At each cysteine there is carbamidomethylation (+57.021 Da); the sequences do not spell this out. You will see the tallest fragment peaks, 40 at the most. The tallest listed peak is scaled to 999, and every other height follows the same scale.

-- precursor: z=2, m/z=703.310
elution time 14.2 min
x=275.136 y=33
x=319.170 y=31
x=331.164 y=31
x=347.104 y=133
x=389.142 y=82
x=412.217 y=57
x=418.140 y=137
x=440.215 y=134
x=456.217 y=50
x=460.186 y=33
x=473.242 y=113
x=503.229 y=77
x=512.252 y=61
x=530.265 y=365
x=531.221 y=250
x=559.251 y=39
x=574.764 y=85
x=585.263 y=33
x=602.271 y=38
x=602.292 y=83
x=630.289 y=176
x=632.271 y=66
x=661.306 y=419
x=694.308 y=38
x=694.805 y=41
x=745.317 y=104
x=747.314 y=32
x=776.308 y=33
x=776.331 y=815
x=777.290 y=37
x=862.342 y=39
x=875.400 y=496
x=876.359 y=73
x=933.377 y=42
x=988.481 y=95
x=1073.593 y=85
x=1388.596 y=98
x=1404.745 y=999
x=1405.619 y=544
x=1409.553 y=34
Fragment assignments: y3 (319.170), y5 (473.242), y6 (530.265), y7 (661.306), y8 (776.331), y9 (875.400), y10 (988.481), y11^2 (574.764), y12^2 (632.271), b4 (418.140), b5 (531.221), b6 (630.289), b7 (745.317), b8 (876.359), b9 (933.377), y5-NH3 (456.217), y6-H2O (512.252), a5 (503.229), a6 (602.292), p-H2O^2 (694.308), p-NH3^2 (694.805), p (1405.619), int(ADCL) (460.186)
Proposed sequence: AADCLVDMGPGSGR (firm, 99%)
Modified residues: only the fixed ones; Elemental formula: C55H92N18O21S2; Cleavages seen: 9 of 13; Source protein: UvrABC system protein A (Amuc_2176, B2UPV5); Protein's organism: Akkermansia muciniphila; Precursor neutral mass: 1404.605 Da; Residues the ladder does not order: P10-G11, S12-R14

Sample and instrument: Species of origin: Akkermansia muciniphila ATCC BAA-835. Conditions of this sample: strain: ATCC BAA-835; treatment: monoculture; medium: BHI base medium; material: cell pellet; time: 24 h. Proteolytic enzyme: trypsin. Which instrument? timsTOF Pro.